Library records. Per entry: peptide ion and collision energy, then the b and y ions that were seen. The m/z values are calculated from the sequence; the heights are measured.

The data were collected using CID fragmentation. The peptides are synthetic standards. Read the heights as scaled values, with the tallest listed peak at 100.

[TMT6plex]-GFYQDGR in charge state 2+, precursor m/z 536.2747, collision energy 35
#1 (840.409, 100) (b5)
#2 (232.140, 55) (y2)
#3 (725.382, 7) (b4)
#4 (597.323, 5) (b3)
#5 (434.260, 4) (b2)
#6 (897.430, 4) (b6)
#7 (175.119, 1) (y1)
#8 (287.192, 1) (b1)
#9 (347.167, 1) (y3)
#10 (638.289, 1) (y5)
#11 (785.358, 1) (y6)

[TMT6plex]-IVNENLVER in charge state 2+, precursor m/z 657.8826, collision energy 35
#1 (972.511, 100) (y8)
#2 (1140.646, 72) (b8)
#3 (630.357, 50) (y5)
#4 (912.535, 49) (b6)
#5 (343.254, 45) (b1)
#6 (799.451, 45) (b5)
#7 (1011.604, 41) (b7)
#8 (685.408, 39) (b4)
#9 (873.442, 34) (y7)
#10 (442.323, 27) (b2)
#11 (556.366, 23) (b3)
#12 (315.682, 22) (y5^2+)
#13 (759.400, 12) (y6)
#14 (516.314, 8) (y4)
#15 (403.230, 5) (y3)
#16 (304.162, 4) (y2)
#17 (486.759, 1) (y8^2+)

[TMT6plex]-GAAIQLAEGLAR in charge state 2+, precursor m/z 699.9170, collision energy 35
#1 (416.262, 100) (y4)
#2 (670.409, 98) (b5)
#3 (983.572, 88) (b8)
#4 (429.266, 67) (b3)
#5 (542.350, 62) (b4)
#6 (783.493, 54) (b6)
#7 (854.530, 54) (b7)
#8 (857.484, 49) (y8)
#9 (1041.605, 48) (y10)
#10 (970.568, 42) (y9)
#11 (1040.594, 35) (b9)
#12 (358.229, 34) (b2)
#13 (616.341, 29) (y6)
#14 (729.425, 26) (y7)
#15 (1224.715, 26) (b11)
#16 (1153.678, 20) (b10)
#17 (287.192, 19) (b1)
#18 (1112.642, 17) (y11)
#19 (521.306, 14) (y10^2+)
#20 (545.304, 11) (y5)
#21 (359.240, 8) (y3)
#22 (246.156, 1) (y2)